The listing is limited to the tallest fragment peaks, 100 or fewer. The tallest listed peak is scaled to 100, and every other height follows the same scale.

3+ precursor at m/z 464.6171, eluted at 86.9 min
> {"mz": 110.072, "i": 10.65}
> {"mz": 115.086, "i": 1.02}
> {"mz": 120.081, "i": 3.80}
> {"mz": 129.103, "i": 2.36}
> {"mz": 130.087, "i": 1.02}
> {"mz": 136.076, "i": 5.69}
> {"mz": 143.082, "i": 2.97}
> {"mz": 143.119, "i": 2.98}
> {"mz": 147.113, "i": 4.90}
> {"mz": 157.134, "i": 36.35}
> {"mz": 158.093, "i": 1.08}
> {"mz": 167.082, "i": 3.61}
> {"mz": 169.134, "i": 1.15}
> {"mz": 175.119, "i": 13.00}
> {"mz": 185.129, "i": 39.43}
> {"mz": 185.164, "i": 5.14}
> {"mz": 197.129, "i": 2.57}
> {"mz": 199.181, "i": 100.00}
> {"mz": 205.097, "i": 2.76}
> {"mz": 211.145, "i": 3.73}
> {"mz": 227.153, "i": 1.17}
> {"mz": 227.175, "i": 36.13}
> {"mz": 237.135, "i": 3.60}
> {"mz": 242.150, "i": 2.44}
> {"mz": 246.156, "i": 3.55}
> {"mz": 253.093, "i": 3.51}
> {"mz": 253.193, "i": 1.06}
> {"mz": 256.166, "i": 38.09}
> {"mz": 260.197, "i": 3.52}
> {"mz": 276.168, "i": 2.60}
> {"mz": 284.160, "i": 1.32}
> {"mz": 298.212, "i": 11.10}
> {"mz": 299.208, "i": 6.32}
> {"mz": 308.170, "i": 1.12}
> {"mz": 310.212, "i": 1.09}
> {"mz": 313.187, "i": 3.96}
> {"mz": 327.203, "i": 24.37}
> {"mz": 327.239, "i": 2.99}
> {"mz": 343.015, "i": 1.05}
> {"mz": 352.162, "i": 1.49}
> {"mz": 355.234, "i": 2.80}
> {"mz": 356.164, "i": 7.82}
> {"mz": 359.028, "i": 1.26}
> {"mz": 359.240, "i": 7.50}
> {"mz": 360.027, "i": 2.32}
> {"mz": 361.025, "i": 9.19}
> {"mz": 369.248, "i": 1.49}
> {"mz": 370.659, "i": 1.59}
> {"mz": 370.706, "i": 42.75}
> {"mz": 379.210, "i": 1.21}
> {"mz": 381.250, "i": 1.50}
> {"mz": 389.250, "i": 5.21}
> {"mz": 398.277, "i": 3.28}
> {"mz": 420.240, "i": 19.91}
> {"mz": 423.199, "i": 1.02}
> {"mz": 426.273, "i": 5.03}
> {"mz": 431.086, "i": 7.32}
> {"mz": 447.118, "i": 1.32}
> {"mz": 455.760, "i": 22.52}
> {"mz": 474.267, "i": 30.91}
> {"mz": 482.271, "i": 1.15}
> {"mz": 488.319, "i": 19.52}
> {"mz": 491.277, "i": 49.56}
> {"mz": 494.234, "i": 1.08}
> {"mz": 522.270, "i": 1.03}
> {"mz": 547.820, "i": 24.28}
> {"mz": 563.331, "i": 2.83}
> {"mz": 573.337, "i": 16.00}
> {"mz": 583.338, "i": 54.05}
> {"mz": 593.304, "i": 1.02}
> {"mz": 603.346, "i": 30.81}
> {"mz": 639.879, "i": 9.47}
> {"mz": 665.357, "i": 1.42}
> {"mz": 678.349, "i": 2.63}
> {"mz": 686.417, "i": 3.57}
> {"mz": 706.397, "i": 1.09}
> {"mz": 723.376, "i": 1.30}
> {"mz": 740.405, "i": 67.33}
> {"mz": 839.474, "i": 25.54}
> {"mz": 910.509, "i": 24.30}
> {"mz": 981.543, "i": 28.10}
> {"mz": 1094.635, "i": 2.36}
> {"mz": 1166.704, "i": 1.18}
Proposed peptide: LLALAAVHDVLTR 0.99
Monoisotopic mass: 1390.8296 Da; Precursor mass error: -0.1 ppm; Cleavages seen: 12 of 12; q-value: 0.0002; Neutral mass: 1390.829 Da; Order not shown by the fragments: none
Fragment assignments:
175.119 → y1
276.168 → y2
389.250 → y3
488.319 → y4
603.346 → y5
740.405 → y6
370.706 → y6++
839.474 → y7
420.240 → y7++
910.509 → y8
455.760 → y8++
981.543 → y9
491.277 → y9++
1094.635 → y10
547.820 → y10++
583.338 → y11++
639.879 → y12++
227.175 → b2
298.212 → b3
158.093 → y1-NH3
723.376 → y6-NH3
482.271 → y9-H2O++
199.181 → a2
115.086 → internal AA-CO
143.082 → internal AA
157.134 → internal LA-CO
185.129 → internal LA
237.135 → internal VH
242.150 → internal AAV
253.093 → internal HD
256.166 → internal ALA
308.170 → internal AVH
327.203 → internal ALAA
352.162 → internal VHD
355.234 → internal LAAV
369.248 → internal LALA
379.210 → internal AAVH
423.199 → internal AVHD
110.072 → H immonium

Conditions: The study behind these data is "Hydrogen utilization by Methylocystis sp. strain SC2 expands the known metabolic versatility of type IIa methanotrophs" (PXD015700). Species: Methylocystis hydrogenophila. Experimental condition: strain: SC2; material: cells. The proteins had been digested by trypsin. MS used: Q Exactive.